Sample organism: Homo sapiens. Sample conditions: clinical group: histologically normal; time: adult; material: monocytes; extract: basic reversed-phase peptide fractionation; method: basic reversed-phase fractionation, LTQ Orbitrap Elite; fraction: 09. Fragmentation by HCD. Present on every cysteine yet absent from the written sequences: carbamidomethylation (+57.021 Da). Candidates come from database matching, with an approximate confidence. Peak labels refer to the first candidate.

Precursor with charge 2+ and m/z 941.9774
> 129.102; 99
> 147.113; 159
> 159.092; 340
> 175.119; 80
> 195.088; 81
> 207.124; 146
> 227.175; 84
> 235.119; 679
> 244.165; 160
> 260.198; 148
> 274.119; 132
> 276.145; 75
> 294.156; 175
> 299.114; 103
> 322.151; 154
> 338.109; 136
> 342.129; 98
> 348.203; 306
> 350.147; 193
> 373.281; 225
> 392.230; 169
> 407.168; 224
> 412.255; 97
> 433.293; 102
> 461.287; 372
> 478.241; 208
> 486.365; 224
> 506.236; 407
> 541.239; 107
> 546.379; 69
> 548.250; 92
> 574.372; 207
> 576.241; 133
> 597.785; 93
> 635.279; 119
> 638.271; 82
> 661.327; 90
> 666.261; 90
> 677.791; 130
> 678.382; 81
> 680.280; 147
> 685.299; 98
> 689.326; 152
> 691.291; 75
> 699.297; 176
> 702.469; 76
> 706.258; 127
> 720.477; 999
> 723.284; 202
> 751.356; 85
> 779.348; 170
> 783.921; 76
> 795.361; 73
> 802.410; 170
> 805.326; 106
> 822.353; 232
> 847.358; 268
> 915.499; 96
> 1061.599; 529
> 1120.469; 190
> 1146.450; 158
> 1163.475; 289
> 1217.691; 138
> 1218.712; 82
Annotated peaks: y1 +K = 147.11, y2 +L = 260.20, y3 +L = 373.28, y4 +L = 486.37, y6 +PH = 720.48, y9 +PED = 1061.60, y11 +GV = 1217.69, y14++ +PDH = 783.92, b5 = 666.26, b6 +G = 723.28, b7 +V = 822.35, b10 +PED = 1163.48, b12++ +PH = 699.30, y1-H2O = 129.10, b2-H2O = 299.11, a5 = 638.27, HGV internal = 294.16, PED internal = 342.13, PHL internal = 348.20, PDH internal = 350.15, PDHG internal = 407.17, PHLL internal = 461.29, PDHGV internal = 506.24, PHLLL internal = 574.37, PEDPH internal = 576.24, PEDPHL internal = 689.33, immonium W = 159.09
Call: (carb)-SWPDHGVPEDPHLLLK, 99%
Modified residues: carbamylation on the N-terminus
Elemental formula: C86H127N23O25
Intensity explained: 56%
Source protein: Receptor-type tyrosine-protein phosphatase C (PTPRC, P08575)
Residues: 818-833
Organism: Homo sapiens
Precursor neutral mass: 1881.940 Da